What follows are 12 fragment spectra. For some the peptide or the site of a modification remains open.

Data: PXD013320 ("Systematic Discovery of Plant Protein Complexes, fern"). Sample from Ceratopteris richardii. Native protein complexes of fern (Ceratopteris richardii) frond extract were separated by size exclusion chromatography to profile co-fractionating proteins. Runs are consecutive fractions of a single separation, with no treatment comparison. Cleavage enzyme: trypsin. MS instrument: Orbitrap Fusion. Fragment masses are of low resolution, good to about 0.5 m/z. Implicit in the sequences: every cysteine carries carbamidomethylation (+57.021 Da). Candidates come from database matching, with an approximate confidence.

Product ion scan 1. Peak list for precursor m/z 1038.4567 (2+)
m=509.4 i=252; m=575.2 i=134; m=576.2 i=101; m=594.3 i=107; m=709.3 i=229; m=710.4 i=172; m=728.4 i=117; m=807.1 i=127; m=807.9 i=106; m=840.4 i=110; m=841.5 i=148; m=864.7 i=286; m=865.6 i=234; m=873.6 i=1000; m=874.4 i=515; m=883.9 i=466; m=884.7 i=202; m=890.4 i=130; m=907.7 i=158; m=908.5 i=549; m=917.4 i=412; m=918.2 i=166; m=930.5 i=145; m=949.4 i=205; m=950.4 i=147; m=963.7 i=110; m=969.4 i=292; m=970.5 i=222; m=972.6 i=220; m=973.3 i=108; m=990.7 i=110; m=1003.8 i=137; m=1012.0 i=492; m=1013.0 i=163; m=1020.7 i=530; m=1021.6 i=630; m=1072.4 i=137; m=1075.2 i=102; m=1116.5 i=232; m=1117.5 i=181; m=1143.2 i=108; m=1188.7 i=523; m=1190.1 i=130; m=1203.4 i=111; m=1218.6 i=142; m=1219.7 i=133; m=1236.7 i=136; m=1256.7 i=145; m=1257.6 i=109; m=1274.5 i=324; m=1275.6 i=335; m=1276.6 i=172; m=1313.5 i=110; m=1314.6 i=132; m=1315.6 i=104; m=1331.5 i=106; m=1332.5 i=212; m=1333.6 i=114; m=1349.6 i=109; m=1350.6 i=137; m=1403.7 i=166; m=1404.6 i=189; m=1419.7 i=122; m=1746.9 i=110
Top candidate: ENSPSGTEGTFEIW[+31.9898]SSTSK
Reliability: very likely, 90%
Modifications: dioxidation on W14 | Mass error: +1.0 ppm | Bond coverage: 9 of 18
Assigned peaks:
y5+: 509.4
y6-H2O+: 709.3
y7+: 840.4
y16++: 873.6
y17++: 917.4
y8+: 969.4
y8+ M+1: 970.5
y9+: 1116.5
y9+ M+1: 1117.5
b12-H2O+: 1218.6
b12-H2O+ M+1: 1219.7
y11+: 1274.5
b13-H2O+: 1331.5
b13-NH3+: 1332.5
b13-NH3+ M+1: 1333.6
b13+: 1349.6
y12+: 1403.7

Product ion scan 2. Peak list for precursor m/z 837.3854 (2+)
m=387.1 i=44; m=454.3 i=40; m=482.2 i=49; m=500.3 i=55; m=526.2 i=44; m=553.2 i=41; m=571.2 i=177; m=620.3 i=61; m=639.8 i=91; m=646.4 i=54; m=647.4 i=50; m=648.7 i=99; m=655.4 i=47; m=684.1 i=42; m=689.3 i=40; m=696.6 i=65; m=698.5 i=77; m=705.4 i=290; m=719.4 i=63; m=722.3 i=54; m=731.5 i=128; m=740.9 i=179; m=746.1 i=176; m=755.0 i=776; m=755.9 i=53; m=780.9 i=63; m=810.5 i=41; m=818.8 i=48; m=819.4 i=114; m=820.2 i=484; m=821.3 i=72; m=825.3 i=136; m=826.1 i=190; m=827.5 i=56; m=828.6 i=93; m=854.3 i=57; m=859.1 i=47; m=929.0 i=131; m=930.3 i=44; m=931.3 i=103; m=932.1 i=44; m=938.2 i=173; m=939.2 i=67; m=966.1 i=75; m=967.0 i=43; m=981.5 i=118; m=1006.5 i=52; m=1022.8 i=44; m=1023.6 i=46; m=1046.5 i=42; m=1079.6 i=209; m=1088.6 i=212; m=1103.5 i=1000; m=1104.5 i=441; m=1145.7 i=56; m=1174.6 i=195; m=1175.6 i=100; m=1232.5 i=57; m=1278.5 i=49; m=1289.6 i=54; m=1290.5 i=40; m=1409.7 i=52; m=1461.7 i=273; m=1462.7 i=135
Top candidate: IVGDDAPGETWHMVF
Reliability: near certain, 99%
Modifications: none | Mass error: +0.4 ppm | Bond coverage: 11 of 14
Assigned peaks:
b5-H2O+: 482.2
b5+: 500.3
b6-H2O+: 553.2
b6+: 571.2
b12++: 639.8
b13++: 705.4
y5+: 719.4
y13++: 731.5
b14++: 755.0
y14++: 780.9
y6+: 820.2
y6+ M+1: 821.3
precursor-H2O++: 828.6
b9+: 854.3
y8+: 1006.5
y9+: 1103.5
y9+ M+1: 1104.5
y10+: 1174.6
y10+ M+1: 1175.6
b12+: 1278.5
y11+: 1289.6
y11+ M+1: 1290.5
b13+: 1409.7
y13+: 1461.7
y13+ M+1: 1462.7

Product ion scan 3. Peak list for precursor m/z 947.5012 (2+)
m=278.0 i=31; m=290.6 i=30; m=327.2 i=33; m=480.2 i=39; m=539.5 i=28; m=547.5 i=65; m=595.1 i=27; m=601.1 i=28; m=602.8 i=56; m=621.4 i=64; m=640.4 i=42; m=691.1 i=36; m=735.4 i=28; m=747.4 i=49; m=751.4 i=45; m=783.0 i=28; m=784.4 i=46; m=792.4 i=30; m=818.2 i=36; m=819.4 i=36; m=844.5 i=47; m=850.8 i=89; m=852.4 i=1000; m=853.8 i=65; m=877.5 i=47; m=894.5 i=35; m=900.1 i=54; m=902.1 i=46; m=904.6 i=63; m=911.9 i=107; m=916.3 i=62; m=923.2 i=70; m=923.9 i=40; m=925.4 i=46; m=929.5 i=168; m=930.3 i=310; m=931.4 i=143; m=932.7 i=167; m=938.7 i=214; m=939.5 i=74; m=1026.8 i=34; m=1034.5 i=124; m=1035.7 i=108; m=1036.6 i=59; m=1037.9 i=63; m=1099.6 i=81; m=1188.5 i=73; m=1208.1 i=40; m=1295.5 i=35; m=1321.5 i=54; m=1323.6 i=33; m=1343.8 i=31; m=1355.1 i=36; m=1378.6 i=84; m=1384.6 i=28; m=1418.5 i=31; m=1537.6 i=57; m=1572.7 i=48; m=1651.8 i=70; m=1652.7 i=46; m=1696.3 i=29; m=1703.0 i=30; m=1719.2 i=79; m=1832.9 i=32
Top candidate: IKDGTGSTVGGTIITSTER selected as M+1
Reliability: likely, 80%
Could also be: another sequence or form, long shot, 20%
Assigned peaks:
y7+: 819.4
b18-H2O++: 850.8
b10+: 916.3
y10+: 1034.5
y13+: 1321.5
y14+: 1378.6
b15-NH3+: 1384.6
b17-NH3+: 1572.7
y17+: 1651.8
y17+ M+1: 1652.7

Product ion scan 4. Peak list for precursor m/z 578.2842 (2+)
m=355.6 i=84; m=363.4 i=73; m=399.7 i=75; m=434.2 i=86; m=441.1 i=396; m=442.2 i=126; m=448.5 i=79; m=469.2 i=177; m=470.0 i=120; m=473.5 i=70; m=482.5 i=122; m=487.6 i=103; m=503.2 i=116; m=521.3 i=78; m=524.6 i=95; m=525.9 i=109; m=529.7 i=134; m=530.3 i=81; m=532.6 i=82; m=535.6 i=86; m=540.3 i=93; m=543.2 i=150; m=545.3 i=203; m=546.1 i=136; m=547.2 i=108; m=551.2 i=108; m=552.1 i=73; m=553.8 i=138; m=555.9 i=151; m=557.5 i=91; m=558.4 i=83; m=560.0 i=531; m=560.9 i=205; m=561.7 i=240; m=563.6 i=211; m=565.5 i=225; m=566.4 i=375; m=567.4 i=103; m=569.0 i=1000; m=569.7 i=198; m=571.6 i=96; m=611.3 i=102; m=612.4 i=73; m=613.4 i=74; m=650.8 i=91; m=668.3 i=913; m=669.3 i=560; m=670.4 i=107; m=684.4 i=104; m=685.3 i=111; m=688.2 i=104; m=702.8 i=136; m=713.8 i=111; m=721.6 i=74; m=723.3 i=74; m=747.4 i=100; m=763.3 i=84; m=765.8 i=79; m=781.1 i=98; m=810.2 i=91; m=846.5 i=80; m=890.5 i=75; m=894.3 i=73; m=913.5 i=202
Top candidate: EEDIGSYTIK selected as M+1
Reliability: near certain, 98%
Modifications: none | Bond coverage: 2 of 9 | Protein: NmrA-like domain-containing protein (KP509_04G089500, A0A8T2V2S5) | Location: 189-198 | Species: Ceratopteris richardii
Assigned peaks:
b4-H2O+: 469.2
precursor-H2O++: 569.0
y5+: 611.3
b6-H2O+: 613.4
y6+: 668.3

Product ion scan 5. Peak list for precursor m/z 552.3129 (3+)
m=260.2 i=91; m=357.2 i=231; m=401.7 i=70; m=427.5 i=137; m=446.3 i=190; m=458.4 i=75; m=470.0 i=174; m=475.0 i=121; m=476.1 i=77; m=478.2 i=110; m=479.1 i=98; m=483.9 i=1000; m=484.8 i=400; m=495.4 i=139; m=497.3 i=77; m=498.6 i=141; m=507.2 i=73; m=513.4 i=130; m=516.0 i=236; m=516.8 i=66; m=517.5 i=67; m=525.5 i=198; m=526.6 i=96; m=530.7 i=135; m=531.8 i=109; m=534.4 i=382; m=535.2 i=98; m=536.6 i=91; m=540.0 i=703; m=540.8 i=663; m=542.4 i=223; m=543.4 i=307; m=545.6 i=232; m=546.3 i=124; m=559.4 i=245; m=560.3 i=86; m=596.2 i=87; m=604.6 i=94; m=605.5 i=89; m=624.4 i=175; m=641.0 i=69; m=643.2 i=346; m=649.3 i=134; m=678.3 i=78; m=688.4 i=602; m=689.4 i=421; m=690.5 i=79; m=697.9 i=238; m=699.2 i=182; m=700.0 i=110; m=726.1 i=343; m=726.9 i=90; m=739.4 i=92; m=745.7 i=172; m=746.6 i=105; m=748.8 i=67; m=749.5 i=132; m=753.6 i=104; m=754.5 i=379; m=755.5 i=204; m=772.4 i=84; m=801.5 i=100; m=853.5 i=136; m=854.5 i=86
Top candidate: KEVPAVDNLELWLK selected as M+1
Reliability: near certain, 99%
Modifications: none | Bond coverage: 9 of 13 | Protein: Fumarylacetoacetase-like C-terminal domain-containing protein (KP509_16G019200, A0A8T2T0L1) | Location: 135-148 | Species: Ceratopteris richardii
Assigned peaks:
y2+: 260.2
b3+: 357.2
b8++: 427.5
y3+: 446.3
y7++: 458.4
b9++: 483.9
a5+: 497.3
y8++: 516.0
precursor-H2O+++: 546.3
y4+: 559.4
y4+ M+1: 560.3
b6+: 624.4
y11++: 649.3
y5+: 688.4
b12++: 697.9
b7+: 739.4
b13++: 754.5
y6+: 801.5
b8+: 853.5
b8+ M+1: 854.5

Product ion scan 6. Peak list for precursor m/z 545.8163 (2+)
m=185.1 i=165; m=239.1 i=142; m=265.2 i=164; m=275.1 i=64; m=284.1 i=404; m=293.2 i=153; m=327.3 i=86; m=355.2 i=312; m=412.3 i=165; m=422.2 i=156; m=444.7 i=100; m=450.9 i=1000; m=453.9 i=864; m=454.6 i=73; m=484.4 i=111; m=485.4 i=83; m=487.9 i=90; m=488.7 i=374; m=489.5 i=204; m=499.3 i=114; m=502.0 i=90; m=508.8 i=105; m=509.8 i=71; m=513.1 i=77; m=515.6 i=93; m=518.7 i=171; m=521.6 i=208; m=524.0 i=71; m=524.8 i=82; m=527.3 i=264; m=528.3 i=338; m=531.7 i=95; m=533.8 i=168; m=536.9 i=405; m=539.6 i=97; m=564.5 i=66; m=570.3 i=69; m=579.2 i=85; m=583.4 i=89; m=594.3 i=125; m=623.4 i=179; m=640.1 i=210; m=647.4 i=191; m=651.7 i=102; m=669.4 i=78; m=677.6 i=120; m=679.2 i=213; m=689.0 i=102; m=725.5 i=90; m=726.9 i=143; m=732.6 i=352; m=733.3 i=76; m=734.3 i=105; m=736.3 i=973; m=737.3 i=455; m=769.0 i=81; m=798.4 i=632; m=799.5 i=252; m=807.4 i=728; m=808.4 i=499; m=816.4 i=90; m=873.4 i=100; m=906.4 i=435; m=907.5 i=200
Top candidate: ALVAGSAVFGAK
Reliability: near certain, 99%
Modifications: none | Mass error: -0.2 ppm | Bond coverage: 9 of 11
Assigned peaks:
b2+: 185.1
y3+: 275.1
b3+: 284.1
a4+: 327.3
b4+: 355.2
b5+: 412.3
y4+: 422.2
y10++: 453.9
b6+: 499.3
precursor-H2O++: 536.9
b7+: 570.3
b8+: 669.4
y7+: 679.2
y8+: 736.3
y8+ M+1: 737.3
b9-H2O+: 798.4
b9-H2O+ M+1: 799.5
y9+: 807.4
b9+: 816.4
b10+: 873.4
y10+: 906.4
y10+ M+1: 907.5

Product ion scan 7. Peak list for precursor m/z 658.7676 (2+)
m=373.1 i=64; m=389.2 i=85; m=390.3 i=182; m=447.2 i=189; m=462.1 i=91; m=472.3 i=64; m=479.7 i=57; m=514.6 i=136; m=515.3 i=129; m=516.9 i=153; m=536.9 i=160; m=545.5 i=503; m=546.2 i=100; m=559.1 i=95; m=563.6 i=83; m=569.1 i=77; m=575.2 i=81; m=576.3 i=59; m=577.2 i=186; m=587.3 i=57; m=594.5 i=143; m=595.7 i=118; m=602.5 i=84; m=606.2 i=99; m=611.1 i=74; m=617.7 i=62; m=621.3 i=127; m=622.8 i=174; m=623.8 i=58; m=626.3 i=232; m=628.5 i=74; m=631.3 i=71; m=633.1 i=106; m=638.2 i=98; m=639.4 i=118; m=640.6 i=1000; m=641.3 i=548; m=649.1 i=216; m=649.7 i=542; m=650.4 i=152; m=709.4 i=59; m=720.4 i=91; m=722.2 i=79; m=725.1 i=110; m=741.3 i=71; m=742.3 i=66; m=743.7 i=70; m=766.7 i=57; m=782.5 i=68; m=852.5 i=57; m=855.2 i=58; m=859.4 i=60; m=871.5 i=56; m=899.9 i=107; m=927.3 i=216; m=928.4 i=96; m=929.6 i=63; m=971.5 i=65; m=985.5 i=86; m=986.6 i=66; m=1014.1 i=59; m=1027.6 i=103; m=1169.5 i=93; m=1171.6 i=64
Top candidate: DGDTWM[+15.9949]FGNEK selected as M+1
Reliability: near certain, 99%
Modifications: oxidation on M6 | Bond coverage: 6 of 10 | Protein: hydroxyacylglutathione hydrolase (KP509_24G057400, A0A8T2RV54) | Location: 144-154 | Species: Ceratopteris richardii
Assigned peaks:
b4+: 389.2
y3+: 390.3
y4+: 447.2
b5+: 575.2
y5-NH3+: 577.2
y5+: 594.5
precursor-H2O++: 649.1
b6+: 722.2
y6+: 741.3
y7+: 927.3
y7+ M+1: 928.4
b10+: 1169.5

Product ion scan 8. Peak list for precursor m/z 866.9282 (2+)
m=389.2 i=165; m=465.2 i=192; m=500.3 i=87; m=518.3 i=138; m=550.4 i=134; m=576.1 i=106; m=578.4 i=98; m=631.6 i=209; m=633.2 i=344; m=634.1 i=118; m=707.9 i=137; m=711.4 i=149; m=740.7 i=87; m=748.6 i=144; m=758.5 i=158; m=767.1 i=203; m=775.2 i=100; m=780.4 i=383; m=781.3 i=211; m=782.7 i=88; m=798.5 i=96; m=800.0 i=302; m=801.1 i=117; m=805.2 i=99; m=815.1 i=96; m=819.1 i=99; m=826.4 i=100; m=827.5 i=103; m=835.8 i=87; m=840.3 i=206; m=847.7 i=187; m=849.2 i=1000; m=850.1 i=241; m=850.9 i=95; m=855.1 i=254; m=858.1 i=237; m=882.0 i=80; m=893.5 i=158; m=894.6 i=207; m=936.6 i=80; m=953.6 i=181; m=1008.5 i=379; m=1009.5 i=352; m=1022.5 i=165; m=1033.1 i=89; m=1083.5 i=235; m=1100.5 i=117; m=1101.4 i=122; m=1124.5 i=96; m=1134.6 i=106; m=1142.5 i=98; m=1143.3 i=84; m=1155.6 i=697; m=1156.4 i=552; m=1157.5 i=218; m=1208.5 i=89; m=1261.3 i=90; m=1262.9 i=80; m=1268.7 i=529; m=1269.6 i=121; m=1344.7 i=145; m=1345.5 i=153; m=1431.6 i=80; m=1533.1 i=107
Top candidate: ISTYIFDLFDENQK
Reliability: near certain, 99%
Modifications: none | Mass error: +3.6 ppm | Bond coverage: 10 of 13 | Protein: Uncharacterized protein (KP509_32G025300, A0A8T2QU10) | Location: 305-318 | Species: Ceratopteris richardii
Assigned peaks:
y3+: 389.2
b4+: 465.2
y4-H2O+: 500.3
y4+: 518.3
a5+: 550.4
b5+: 578.4
y5+: 633.2
y5+ M+1: 634.1
y12++: 767.1
y6+: 780.4
y6+ M+1: 781.3
b7+: 840.3
precursor-H2O++: 858.1
y7+: 893.5
b8-NH3+: 936.6
b8+: 953.6
y8+: 1008.5
b9+: 1100.5
y9+: 1155.6
y9+ M+1: 1156.4
y10+: 1268.7
y10+ M+1: 1269.6
b11+: 1344.7
b11+ M+1: 1345.5
y11+: 1431.6

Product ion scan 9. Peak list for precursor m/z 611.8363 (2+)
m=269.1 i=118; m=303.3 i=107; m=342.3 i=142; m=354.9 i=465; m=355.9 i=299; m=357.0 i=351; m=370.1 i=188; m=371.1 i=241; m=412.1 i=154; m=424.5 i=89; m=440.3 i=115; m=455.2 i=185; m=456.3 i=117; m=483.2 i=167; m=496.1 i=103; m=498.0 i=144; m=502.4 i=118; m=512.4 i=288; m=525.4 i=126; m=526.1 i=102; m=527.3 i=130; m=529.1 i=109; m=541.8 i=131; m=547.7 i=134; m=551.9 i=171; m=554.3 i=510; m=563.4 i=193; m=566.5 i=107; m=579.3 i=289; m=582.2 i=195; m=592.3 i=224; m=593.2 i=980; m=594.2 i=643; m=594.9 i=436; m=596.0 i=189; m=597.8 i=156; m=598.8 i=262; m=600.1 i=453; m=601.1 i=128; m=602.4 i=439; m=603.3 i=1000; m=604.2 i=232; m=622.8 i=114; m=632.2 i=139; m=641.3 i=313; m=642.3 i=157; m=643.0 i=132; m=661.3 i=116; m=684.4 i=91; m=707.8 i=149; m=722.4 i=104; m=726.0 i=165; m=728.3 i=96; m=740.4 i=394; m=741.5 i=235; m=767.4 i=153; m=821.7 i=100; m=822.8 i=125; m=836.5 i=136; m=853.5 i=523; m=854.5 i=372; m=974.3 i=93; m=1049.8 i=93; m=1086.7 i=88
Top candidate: GAAGIIVSNHGAR
Reliability: near certain, 99%
Modifications: none | Mass error: +0.2 ppm | Bond coverage: 6 of 12
Assigned peaks:
b5+: 370.1
y4+: 440.3
b6+: 483.2
y10++: 512.4
y5+: 554.3
precursor-H2O++: 603.3
y6+: 641.3
y6+ M+1: 642.3
y7+: 740.4
y7+ M+1: 741.5
y8+: 853.5

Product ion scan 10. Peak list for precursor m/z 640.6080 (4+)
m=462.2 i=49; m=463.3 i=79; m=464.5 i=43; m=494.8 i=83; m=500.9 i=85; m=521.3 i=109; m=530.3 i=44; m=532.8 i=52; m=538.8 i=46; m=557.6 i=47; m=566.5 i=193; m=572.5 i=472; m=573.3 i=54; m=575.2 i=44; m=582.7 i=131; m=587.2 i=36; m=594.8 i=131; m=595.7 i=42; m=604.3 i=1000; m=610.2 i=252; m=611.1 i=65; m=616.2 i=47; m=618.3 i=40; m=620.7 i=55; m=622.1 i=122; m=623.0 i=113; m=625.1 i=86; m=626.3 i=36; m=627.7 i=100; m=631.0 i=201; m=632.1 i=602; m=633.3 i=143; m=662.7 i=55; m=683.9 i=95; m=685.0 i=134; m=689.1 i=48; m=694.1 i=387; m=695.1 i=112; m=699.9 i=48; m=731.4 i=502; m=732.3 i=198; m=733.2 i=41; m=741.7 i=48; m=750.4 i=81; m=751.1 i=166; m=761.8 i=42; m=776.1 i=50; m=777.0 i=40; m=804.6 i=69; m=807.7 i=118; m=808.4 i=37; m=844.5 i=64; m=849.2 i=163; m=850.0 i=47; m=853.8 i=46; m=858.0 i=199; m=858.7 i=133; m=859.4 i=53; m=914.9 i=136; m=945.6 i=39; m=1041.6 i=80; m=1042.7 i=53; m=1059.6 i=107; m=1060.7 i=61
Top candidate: TLHIRPPENINTLNTLVGLWEK selected as M+1
Reliability: very likely, 95%
Modifications: none | Bond coverage: 9 of 21 | Protein: NmrA-like domain-containing protein (KP509_07G010600, A0A8T2UBW9) | Location: 209-230 | Species: Ceratopteris richardii
Assigned peaks:
y3+: 462.2
b13+++: 500.9
b15+++: 572.5
y4+: 575.2
b16+++: 610.2
y5+: 632.1
b12-H2O++: 685.0
b12++: 694.1
y6+: 731.4
y6+ M+1: 732.3
b13++: 750.4
y13++: 751.1
y7+: 844.5
b15++: 858.0
b16++: 914.9
y8+: 945.6
y9+: 1059.6
y9+ M+1: 1060.7

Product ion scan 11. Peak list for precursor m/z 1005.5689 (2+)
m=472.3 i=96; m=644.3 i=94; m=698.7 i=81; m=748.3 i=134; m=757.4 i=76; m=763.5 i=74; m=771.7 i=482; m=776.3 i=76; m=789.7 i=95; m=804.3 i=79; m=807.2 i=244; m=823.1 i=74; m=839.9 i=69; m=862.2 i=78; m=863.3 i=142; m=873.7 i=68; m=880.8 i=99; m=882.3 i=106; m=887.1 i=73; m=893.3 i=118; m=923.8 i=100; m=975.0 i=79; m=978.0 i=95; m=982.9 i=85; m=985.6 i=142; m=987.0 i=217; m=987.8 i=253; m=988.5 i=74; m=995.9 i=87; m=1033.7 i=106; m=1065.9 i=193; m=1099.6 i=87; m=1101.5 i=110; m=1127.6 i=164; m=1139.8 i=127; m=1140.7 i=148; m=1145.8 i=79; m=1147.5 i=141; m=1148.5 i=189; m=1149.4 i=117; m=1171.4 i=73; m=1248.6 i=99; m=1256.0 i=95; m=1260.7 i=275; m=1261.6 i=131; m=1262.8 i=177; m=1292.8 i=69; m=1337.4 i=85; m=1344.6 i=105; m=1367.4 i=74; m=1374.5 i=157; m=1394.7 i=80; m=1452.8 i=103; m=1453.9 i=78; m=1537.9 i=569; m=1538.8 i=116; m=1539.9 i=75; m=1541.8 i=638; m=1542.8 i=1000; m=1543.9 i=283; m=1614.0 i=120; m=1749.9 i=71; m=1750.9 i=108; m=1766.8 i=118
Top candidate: LGLLAPALLNYDIFGGHPK selected as M+1
Reliability: toss-up, 60%
Could also be: LGLLAPALLN[+0.9840]YDIFGGHPK, long shot, 10%; another sequence or form, long shot, 30%
The 1 Da shift has two readings: isotope or deamidation.
Assigned peaks for the leading candidate:
y14++: 771.7
y15++: 807.2
precursor-H2O++: 995.9
y9+: 1033.7
b11+: 1139.8
y10+: 1147.5
y11+: 1260.7
y11+ M+1: 1261.6
y14+: 1541.8

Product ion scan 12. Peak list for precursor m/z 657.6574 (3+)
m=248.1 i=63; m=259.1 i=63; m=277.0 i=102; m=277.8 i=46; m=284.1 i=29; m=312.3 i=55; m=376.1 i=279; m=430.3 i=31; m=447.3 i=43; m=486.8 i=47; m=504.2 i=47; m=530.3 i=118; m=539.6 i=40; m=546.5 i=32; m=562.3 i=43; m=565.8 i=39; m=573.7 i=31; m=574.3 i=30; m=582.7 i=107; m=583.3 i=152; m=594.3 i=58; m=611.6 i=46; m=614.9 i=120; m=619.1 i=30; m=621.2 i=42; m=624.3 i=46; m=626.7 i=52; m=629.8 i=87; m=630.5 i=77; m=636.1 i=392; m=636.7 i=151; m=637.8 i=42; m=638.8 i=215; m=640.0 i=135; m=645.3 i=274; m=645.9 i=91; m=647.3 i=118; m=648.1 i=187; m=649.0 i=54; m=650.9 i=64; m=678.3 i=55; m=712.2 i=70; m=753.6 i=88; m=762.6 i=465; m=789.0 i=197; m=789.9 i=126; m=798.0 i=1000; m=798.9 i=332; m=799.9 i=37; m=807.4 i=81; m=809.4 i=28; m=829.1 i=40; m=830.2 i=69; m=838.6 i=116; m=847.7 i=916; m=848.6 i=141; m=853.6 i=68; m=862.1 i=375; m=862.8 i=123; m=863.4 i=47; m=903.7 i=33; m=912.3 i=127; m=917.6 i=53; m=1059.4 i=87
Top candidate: M[+15.9949]EVATEEPHTPIKQDTK selected as M+1
Reliability: near certain, 99%
Modifications: oxidation on M1 | Bond coverage: 6 of 16 | Protein: inorganic diphosphatase (KP509_30G003600, A0A8T2R073) | Location: 114-130 | Species: Ceratopteris richardii
Assigned peaks:
y2+: 248.1
b2-H2O+: 259.1
b2+: 277.0
b3+: 376.1
b4+: 447.3
b5-H2O+: 530.3
y10++: 583.3
y11++: 647.3
y13-H2O++: 753.6
y13++: 762.6
y14-H2O++: 789.0
y14++: 798.0
y15-H2O++: 838.6
y15++: 847.7
b15++: 862.1
y16++ or b16++: 912.3